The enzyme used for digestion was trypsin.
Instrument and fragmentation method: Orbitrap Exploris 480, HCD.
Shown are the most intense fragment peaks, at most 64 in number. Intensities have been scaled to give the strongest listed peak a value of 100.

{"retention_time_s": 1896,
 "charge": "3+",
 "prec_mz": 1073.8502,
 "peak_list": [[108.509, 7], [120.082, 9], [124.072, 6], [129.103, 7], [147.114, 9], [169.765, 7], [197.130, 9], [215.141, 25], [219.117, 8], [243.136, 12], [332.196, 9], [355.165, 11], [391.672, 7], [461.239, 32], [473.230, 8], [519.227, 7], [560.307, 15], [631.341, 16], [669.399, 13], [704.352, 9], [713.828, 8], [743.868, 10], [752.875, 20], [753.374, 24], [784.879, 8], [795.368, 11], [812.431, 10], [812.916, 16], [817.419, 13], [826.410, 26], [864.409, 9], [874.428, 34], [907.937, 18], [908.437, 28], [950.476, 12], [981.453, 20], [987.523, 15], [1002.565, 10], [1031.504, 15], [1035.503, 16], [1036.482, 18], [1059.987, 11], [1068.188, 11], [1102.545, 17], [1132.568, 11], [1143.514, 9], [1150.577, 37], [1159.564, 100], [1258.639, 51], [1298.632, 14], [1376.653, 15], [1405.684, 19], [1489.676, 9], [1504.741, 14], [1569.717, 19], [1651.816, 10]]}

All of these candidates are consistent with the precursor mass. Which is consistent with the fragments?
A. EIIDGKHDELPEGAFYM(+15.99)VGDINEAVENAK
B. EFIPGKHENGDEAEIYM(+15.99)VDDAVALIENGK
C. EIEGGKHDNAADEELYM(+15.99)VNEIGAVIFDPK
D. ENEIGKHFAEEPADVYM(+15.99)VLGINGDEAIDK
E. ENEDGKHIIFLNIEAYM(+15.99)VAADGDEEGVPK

Which one? A, EIIDGKHDELPEGAFYM(+15.99)VGDINEAVENAK. Number of matched b and y ions: 22 for A, 2 for B, 2 for C, 2 for D and 2 for E.

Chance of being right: 99%
Assigned peaks: Imm-F = 120.082; y1-H2O = 129.103; y1 = 147.114; a2 = 215.141; b2 = 243.136; y3 = 332.196; internal PEGA = 355.165; y4 = 461.239; y5 = 560.307; y6 = 631.341; b14-H2O++ = 743.868; b14++ = 752.875; b14++ iso1 = 753.374; y14++ = 784.879; b15++ = 826.410; y8 = 874.428; b16++ = 907.937; b8 = 908.437; b17++ = 981.453; y9 = 987.523; y19++ = 1035.503; precursor-NH3+++ = 1068.188; y10 = 1102.545; b10-H2O = 1132.568; b10 = 1150.577; y11 = 1159.564; y12 = 1258.639; b12 = 1376.653; y13 = 1405.684; b14 = 1504.741; b15 = 1651.816